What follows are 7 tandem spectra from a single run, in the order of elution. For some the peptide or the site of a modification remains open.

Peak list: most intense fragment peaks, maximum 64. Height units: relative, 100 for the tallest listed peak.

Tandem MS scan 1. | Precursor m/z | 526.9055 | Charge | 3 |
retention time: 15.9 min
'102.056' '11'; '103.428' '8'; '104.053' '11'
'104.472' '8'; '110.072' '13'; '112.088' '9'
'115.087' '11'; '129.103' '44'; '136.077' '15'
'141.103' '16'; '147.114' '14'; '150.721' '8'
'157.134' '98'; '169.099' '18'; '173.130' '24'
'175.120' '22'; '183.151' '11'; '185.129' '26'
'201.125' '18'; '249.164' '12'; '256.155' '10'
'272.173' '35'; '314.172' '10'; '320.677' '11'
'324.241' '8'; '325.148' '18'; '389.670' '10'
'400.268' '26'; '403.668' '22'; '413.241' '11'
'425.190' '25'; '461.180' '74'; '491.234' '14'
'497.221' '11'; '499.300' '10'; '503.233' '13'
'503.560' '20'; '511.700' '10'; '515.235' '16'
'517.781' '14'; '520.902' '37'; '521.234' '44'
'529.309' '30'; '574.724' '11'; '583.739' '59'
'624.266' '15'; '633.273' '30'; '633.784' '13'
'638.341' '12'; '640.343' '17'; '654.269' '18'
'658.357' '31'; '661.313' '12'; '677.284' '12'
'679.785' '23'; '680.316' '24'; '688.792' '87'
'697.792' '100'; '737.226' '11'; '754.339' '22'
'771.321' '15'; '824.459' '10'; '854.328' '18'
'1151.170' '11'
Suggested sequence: AIEVPEEDEEKPR with a calcium ion in place of two protons (+37.947 Da); the site is not settled
Confidence: 90%
Fragment annotation: 175.120 [y1] | 272.173 [y2] | 400.268 [y3] | 529.309 [y4] | 658.357 [y5] | 583.739 [y9++] | 633.273 [y10++] | 697.792 [y11++] | 754.339 [y12++] | 185.129 [b2] | 314.172 [b3] | 413.241 [b4] | 677.284 [b6] | 654.269 [b11++] | 256.155 [y4-H2O++] | 640.343 [y5-H2O] | 320.677 [y5-H2O++] | 624.266 [y10-H2O++] | 688.792 [y11-H2O++] | 157.134 [a2] | 520.902 [parent-H2O+++] | 521.234 [parent-NH3+++] | 102.056 [E immonium] | 112.088 [R-NH3 immonium]

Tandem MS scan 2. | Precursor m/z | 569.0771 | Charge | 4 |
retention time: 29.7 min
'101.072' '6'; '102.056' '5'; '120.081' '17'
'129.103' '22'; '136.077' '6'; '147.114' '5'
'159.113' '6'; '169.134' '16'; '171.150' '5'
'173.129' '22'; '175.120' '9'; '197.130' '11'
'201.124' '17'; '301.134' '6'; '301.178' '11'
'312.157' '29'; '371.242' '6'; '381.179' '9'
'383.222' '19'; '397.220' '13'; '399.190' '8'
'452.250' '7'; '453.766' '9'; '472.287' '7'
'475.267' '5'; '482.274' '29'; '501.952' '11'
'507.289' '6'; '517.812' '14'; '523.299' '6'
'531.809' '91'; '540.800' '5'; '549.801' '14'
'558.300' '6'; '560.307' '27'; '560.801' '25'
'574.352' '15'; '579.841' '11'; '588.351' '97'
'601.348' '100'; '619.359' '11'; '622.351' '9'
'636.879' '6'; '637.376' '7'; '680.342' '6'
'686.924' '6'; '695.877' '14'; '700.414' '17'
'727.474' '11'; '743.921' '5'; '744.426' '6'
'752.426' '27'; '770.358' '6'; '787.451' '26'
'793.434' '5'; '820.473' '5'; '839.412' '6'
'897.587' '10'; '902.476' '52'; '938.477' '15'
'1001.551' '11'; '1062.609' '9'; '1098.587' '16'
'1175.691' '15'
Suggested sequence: none found

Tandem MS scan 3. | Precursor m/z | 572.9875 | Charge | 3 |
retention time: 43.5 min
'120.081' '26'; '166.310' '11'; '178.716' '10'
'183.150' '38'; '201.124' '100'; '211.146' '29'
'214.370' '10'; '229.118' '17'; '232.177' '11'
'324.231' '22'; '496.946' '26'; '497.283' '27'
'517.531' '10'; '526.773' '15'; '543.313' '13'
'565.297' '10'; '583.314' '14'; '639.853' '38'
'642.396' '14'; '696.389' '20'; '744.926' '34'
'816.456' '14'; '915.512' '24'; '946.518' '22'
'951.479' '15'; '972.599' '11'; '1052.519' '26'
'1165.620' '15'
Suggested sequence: DIPILITAVTDPVEAK with a sodium ion in place of a proton (+21.982 Da); the site is not settled
Confidence: 40%
Other possibilities: none of these 60%
Fragment annotation: 543.313 [y5] | 951.479 [y9] | 1052.519 [y10] | 526.773 [y10++] | 1165.620 [y11] | 583.314 [y11++] | 639.853 [y12++] | 696.389 [y13++] | 744.926 [y14++] | 496.946 [y14+++] | 229.118 [b2] | 201.124 [a2] | 183.150 [int IP-CO] | 211.146 [int IP] | 324.231 [int IPI] | 497.283 [y14+++ isotope]

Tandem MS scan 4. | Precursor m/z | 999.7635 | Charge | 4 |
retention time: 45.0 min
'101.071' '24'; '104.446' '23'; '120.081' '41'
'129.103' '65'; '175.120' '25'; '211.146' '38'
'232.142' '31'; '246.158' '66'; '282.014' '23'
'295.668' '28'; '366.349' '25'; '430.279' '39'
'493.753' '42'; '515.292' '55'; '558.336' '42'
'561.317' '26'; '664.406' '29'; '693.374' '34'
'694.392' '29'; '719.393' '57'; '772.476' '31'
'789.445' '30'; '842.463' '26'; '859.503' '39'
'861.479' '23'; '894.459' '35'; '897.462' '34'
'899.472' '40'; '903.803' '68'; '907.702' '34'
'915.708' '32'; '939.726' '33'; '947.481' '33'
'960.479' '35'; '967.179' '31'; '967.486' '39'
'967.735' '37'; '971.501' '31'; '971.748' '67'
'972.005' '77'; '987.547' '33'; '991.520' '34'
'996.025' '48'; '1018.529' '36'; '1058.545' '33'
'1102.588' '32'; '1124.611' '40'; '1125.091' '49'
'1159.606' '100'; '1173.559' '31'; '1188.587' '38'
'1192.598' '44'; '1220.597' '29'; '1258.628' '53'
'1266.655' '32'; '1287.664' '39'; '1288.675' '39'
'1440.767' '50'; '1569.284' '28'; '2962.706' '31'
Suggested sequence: KGFLETLAAN(deam)GYVEGKNLQVDFQNAQGDQSTLQAIAR
Confidence: 75%
Other possibilities: none of these 25%
Fragment annotation: 175.120 [y1] | 246.158 [y2] | 430.279 [y4] | 558.336 [y5] | 772.476 [y7] | 859.503 [y8] | 987.547 [y9] | 1102.588 [y10] | 1159.606 [y11] | 1287.664 [y12] | 967.735 [y36++++] | 789.445 [b7] | 1266.655 [b12] | 897.462 [b17++] | 1125.091 [b21++] | 903.803 [b25+++] | 1569.284 [b29++] | 842.463 [b8-H2O] | 1058.545 [b20-H2O++] | 101.071 [Q immonium] | 120.081 [F immonium] | 1288.675 [y12 isotope]

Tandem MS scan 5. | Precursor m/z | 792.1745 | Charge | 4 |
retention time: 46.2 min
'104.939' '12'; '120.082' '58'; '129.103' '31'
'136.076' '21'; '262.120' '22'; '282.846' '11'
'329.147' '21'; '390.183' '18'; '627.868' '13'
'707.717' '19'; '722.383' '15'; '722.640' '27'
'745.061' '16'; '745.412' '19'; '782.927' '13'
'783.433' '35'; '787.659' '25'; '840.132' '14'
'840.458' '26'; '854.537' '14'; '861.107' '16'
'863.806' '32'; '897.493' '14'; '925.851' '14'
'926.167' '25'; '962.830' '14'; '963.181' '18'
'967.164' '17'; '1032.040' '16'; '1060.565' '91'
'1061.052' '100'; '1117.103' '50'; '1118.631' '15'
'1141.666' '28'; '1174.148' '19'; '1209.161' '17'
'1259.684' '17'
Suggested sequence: FNQSVATAILGEEAVRGKGEFELLETLSR as its M+1 isotope
Confidence: 90%
Molecular formula: C139H226N38O46; Monoisotopic mass: 3163.6513 Da; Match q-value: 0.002
Fragment annotation: 1032.040 [y18++] | 1060.565 [y19++] | 1117.103 [y20++] | 745.061 [y20+++] | 1209.161 [y22++] | 1259.684 [y23++] | 840.132 [y23+++] | 863.806 [y24+++] | 925.851 [y26+++] | 262.120 [b2] | 390.183 [b3] | 787.659 [parent-NH3++++] | 120.082 [F immonium] | 840.458 [y23+++ isotope]

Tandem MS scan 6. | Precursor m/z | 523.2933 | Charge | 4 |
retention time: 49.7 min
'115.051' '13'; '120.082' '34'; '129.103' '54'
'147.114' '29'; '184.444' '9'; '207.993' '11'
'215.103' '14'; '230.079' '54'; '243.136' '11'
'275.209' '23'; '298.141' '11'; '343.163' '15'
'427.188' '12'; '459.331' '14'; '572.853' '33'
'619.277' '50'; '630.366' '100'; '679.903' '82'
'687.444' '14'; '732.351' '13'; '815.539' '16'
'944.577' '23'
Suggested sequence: N(deam)NIEFIVDSLEKVEALKK
Confidence: 65%
Other possibilities: NN(deam)IEFIVDSLEKVEALKK 35%
Same sequence; the site is what is uncertain.
Fragment annotation (first sequence): 147.114 [y1] | 275.209 [y2] | 459.331 [y4] | 687.444 [y6] | 815.539 [y7] | 944.577 [y8] | 572.853 [y10++] | 630.366 [y11++] | 679.903 [y12++] | 230.079 [b2] | 343.163 [b3] | 619.277 [b5] | 732.351 [b6] | 129.103 [y1-H2O] | 215.103 [int VD] | 243.136 [int IE] | 120.082 [F immonium]

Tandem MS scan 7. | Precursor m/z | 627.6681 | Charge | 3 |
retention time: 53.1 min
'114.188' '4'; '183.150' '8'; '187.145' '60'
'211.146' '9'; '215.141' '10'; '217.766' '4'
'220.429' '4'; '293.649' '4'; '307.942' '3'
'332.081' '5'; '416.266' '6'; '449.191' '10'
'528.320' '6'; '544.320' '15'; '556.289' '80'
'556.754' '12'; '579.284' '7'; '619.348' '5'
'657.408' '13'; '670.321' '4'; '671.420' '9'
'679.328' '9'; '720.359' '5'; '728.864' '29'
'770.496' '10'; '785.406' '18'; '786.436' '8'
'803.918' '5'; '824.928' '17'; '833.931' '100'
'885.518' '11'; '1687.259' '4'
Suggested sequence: TLPLVAEYADILQIGAR plus a calcium ion in place of two protons (+37.947 Da), site not determined
Confidence: 90%
Fragment annotation: 416.266 [y4] | 544.320 [y5] | 657.408 [y6] | 770.496 [y7] | 885.518 [y8] | 679.328 [y12++] | 728.864 [y13++] | 785.406 [y14++] | 833.931 [y15++] | 556.289 [y15+++] | 215.141 [b2] | 670.321 [y12-H2O++] | 824.928 [y15-H2O++] | 187.145 [a2] | 183.150 [int LP-CO] | 211.146 [int LP]

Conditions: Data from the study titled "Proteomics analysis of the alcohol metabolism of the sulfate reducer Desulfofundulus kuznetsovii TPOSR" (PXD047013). Species of origin: Desulfofundulus sp. TPOSR. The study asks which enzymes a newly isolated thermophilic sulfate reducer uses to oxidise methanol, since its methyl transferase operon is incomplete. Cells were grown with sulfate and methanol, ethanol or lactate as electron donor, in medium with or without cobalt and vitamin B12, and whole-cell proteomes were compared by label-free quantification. Conditions of this sample: strain: TPOSR (DSM 110707); genome: GCF_011393055.1; material: cells; treatment: lactate (20 mM) as electron donor; time: mid-exponential phase. Proteins were subjected to digestion with trypsin. Data were collected with HCD fragmentation on Orbitrap Exploris 480.